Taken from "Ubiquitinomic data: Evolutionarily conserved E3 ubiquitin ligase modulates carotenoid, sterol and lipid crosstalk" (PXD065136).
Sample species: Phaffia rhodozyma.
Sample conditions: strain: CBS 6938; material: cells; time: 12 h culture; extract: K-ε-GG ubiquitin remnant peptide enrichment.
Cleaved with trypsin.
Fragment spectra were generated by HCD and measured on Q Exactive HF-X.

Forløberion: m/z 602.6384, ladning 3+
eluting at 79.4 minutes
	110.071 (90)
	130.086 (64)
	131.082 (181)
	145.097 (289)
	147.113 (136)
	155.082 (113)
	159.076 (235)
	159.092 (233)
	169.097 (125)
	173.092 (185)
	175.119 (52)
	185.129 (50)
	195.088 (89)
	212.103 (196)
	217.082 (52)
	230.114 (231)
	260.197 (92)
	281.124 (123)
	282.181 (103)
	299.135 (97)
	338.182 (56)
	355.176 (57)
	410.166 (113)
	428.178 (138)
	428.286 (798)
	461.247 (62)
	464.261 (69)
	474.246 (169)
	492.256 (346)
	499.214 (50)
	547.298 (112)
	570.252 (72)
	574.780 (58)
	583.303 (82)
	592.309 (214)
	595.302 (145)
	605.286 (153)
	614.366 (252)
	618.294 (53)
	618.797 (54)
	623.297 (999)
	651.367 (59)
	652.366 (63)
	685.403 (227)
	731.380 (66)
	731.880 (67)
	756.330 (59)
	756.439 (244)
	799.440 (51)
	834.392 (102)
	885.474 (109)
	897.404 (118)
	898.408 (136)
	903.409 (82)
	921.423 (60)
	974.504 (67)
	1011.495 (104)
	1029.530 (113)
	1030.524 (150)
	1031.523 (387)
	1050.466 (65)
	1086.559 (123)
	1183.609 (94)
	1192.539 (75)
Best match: HGPSLMPGGSEAAWPAIK (99%)
Chemical formula: C81H124N22O23S | Theoretical neutral mass: 1804.8930 Da | Precursor mass error: +0.2 ppm | Bonds covered: 13 of 17 | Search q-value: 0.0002 | Protein: 6-phosphogluconate dehydrogenase, decarboxylating (A0A0F7SL06) | Protein's organism: Phaffia rhodozyma
Peak labels: {"H immonium": 110.071, "y(1)-17": 130.086, "y(1)": 147.113, "internal GP": 155.082, "W immonium": 159.092, "internal PA": 169.097, "internal AI": 185.129, "b(2)": 195.088, "internal PGG": 212.103, "internal SE": 217.082, "y(2)": 260.197, "internal PAI": 282.181, "internal PGGS": 299.135, "internal AWP": 355.176, "internal PGGSE": 428.178, "y(4)": 428.286, "a(5)": 464.261, "b(5)-18": 474.246, "b(5)": 492.256, "internal PGGSEA": 499.214, "y(12)-18^2+": 583.303, "y(12)^2+": 592.309, "a(6)": 595.302, "b(6)-18": 605.286, "y(5)": 614.366, "b(6)": 623.297, "y(6)": 685.403, "y(7)": 756.439, "b(9)": 834.392, "b(10)-18": 903.409, "b(10)": 921.423, "y(10)": 1029.530, "b(11)": 1050.466, "y(11)": 1086.559, "y(12)": 1183.609, "b(13)": 1192.539}